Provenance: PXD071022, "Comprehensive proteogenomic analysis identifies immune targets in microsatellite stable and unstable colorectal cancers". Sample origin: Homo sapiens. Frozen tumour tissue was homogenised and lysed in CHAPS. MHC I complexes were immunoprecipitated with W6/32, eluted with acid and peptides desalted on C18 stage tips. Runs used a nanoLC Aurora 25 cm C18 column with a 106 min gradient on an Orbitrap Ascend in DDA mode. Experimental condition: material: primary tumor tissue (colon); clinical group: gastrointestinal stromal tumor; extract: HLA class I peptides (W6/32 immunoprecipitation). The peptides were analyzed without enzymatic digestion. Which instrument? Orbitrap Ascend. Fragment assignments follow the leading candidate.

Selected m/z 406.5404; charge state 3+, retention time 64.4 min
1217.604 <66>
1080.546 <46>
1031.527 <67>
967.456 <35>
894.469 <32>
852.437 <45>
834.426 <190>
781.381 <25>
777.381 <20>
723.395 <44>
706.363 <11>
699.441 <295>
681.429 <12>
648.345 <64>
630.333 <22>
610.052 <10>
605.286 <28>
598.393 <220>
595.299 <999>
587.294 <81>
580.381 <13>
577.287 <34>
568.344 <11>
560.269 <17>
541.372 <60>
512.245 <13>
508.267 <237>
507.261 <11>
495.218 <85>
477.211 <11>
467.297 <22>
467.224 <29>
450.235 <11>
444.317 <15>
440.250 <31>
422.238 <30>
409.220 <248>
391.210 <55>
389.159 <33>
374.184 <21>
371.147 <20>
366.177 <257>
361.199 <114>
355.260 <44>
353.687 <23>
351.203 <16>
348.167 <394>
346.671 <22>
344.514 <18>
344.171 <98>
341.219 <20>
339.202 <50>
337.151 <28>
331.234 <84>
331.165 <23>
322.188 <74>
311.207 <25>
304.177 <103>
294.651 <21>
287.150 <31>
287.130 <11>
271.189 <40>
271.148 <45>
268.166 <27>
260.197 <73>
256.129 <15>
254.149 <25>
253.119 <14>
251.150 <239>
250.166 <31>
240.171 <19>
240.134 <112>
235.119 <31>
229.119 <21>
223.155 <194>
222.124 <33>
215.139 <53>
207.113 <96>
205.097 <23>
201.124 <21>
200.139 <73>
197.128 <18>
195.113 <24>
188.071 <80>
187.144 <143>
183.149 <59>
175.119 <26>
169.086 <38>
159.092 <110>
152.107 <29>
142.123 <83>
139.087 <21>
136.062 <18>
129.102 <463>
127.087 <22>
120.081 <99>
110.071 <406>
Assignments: 205.097 -> y1 | 361.199 -> y2 | 508.267 -> y3 | 595.299 -> y4 | 723.395 -> y5 | 852.437 -> y6 | 967.456 -> y7 | 1080.546 -> y8 | 251.150 -> b2 | 366.177 -> b3 | 495.218 -> b4 | 507.261 -> b8(2+) | 344.171 -> y2-NH3 | 577.287 -> y4-H2O | 706.363 -> y5-NH3 | 353.687 -> y5-NH3(2+) | 834.426 -> y6-H2O | 348.167 -> b3-H2O | 477.211 -> b4-H2O | 346.671 -> b6-H2O(2+) | 223.155 -> a2 | 467.224 -> a4 | 1217.604 -> p | 201.124 -> int. LD-CO | 229.119 -> int. LD | 304.177 -> int. FR | 391.210 -> int. SFR | 110.071 -> H immonium | 120.081 -> F immonium | 159.092 -> W immonium
Leading candidate: HLDEKSFRW, very strong, 99%
PTMs: none; Explained intensity: 53%; Bond coverage: 8 of 8; Protein match: Transaldolase (TALDO1, P37837); Taxon: Homo sapiens; Observed mass: 1216.599 Da